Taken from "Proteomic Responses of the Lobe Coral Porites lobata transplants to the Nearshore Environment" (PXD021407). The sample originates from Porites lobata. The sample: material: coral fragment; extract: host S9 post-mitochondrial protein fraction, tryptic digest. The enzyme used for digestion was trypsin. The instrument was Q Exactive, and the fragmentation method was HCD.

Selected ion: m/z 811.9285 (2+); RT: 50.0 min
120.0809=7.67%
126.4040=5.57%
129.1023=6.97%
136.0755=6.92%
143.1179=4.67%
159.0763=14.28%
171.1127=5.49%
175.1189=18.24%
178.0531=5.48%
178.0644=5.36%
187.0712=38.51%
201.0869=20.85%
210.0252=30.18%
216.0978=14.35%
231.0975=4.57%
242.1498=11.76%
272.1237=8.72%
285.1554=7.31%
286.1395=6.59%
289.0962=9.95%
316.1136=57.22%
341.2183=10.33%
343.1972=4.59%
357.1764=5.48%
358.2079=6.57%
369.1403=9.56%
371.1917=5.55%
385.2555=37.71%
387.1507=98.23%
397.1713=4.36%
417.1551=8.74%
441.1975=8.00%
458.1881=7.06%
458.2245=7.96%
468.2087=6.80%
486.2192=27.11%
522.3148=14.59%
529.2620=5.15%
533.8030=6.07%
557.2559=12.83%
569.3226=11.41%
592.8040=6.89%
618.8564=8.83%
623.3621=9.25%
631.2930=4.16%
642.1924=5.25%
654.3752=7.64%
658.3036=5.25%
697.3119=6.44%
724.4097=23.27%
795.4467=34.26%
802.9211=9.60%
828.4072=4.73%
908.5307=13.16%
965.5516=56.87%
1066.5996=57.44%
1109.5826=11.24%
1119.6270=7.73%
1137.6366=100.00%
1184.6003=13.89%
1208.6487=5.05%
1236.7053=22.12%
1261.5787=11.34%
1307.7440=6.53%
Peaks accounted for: 143.1179: internal-AV-CO | 159.0763: a2 | 171.1127: internal-AV | 175.1189: y1 | 187.0712: b2 | 201.0869: internal-AE | 242.1498: internal-AVA | 272.1237: internal-AEA | 316.1136: b3 | 343.1972: internal-AVAT | 369.1403: b4-H2O | 371.1917: internal-AEAV | 385.2555: y3 | 387.1507: b4 | 458.2245: a5 | 468.2087: b5-H2O | 486.2192: b5 | 522.3148: y4 | 529.2620: a6 | 533.8030: y10++ | 557.2559: b6 | 569.3226: y11++ | 618.8564: y12++ | 623.3621: y5 | 654.3752: y13++ | 658.3036: b7 | 697.3119: b8-H2O | 724.4097: y6 | 795.4467: y7 | 802.9211: prec-H2O++ | 828.4072: b9 | 908.5307: y8 | 965.5516: y9 | 1066.5996: y10 | 1119.6270: y11-H2O | 1137.6366: y11 | 1236.7053: y12 | 1307.7440: y13
Hits:
  DAEAVATGLATTHPIR, 99%
Modified residues: none
Molecular formula: C69H115N21O24
Bonds covered: 13 of 15
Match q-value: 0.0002
Protein's organism: Porites lobata
Measured neutral mass: 1621.842 Da
Order not shown by the fragments: D1-A2, P14-I15